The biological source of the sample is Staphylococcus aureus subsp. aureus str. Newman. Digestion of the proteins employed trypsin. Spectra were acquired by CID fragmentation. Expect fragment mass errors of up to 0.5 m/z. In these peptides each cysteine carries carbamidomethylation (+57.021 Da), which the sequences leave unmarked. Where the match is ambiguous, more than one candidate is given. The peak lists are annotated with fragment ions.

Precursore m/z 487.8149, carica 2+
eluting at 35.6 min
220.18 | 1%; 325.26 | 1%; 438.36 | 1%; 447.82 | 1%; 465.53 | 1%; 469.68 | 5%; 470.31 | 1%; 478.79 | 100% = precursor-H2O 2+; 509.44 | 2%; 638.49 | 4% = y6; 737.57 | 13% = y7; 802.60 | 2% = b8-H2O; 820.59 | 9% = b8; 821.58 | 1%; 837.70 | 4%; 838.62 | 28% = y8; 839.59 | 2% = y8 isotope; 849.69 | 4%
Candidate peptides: {"K(+8)TVEALGLK(+8)": 0.99}
Modified residues: a heavy SILAC label on K1 and a heavy SILAC label on K9
Precursor error: +1.0 ppm
Explained intensity: 87%
Cleavages seen: 4 of 8
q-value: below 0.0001
Protein match: Large ribosomal subunit protein uL30 (rpmD, A6QJ74)
Neutral mass: 973.615 Da